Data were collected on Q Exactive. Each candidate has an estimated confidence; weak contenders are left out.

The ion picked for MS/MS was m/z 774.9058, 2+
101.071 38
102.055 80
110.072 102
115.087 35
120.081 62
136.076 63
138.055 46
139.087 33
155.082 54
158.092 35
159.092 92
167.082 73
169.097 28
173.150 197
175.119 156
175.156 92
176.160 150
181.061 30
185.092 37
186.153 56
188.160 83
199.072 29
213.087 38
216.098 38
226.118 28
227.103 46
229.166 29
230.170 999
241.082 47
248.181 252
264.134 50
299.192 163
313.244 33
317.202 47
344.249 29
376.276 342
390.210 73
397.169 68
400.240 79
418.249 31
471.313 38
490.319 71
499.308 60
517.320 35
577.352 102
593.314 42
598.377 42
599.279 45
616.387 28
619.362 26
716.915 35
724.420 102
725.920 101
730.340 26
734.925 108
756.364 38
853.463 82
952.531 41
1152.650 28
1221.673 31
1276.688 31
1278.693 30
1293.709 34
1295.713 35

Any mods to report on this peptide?
Yes, the following: a TMT 6/10/11-plex tag on the N-terminus, phosphorylation on S1 and a TMT 6/10/11-plex tag on K9.

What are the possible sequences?
(tmt)-S(ph)TVVEFSNK(tmt)
Estimated probability: 0.95
Could also be: none in contention

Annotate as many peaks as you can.
m/z 102.055: imm(E)
m/z 120.081: imm(F)
m/z 230.170: cleaved tag
m/z 376.276: y1
m/z 397.169: b1
m/z 400.240: b2-H3PO4
m/z 490.319: y2
m/z 499.308: b3-H3PO4
m/z 577.352: y3
m/z 598.377: b4-H3PO4
m/z 724.420: y4
m/z 725.920: precursor-H3PO4++
m/z 853.463: y5
m/z 952.531: y6
m/z 1152.650: y8

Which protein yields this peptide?
Zinc finger protein 40 (HIVEP1, P15822), residues 2033 to 2041.